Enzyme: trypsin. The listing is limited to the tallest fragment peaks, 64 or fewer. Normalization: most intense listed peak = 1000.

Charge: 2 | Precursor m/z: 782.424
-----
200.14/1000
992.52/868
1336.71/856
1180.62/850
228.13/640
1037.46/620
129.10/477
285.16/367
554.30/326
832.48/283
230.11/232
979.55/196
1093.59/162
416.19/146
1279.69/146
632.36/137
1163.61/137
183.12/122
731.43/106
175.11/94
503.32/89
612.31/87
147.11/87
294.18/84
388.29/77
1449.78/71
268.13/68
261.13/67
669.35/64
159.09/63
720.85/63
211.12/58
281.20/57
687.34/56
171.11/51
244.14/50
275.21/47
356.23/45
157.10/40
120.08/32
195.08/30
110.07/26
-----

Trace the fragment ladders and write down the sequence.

Precursor record: m/z 782.424 | charge 2+ | neutral mass 1562.833 Da.

y ions, from the C-terminus, starting at water plus a proton (19.018):
y1 147.11: +128.09 = K
y2 275.21: +128.10 = K
y3 388.29: +113.08 = L/I
y4 503.32: +115.03 = D
y5 632.36: +129.04 = E
y6 731.43: +99.07 = V
y7 832.48: +101.05 = T
y8 979.55: +147.07 = F
y9 1093.59: +114.04 = N
y10 1180.62: +87.03 = S
y11 1279.69: +99.07 = V
y12 1336.71: +57.02 = G
y13 1449.78: +113.07 = L/I
Difference between MH+ and the last y ion: 114.06 = N

Starting from a proton (1.007), the b series reads from the N-terminus:
b2 228.13: +227.12 = a gap that could be A + R, or L/I + N, or Q + V
b3 285.16: +57.03 = G

Record: peptide NIGVSNFTVEDLKK, matched; mass 1562.830 Da, calculated. The masses do not tell L from I, so that choice is not read from the ladders.

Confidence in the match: 0.99
Annotation: {"120.08": "immonium F", "129.10": "y(1)-H2O", "147.11": "y(1)", "157.10": "internal-GV", "171.11": "internal-IG", "200.14": "a(2)", "228.13": "b(2)", "268.13": "b(3)-NH3", "275.21": "y(2)", "285.16": "b(3)", "388.29": "y(3)", "503.32": "y(4)", "632.36": "y(5)", "731.43": "y(6)", "832.48": "y(7)", "979.55": "y(8)", "1093.59": "y(9)", "1180.62": "y(10)", "1279.69": "y(11)", "1336.71": "y(12)", "1449.78": "y(13)"}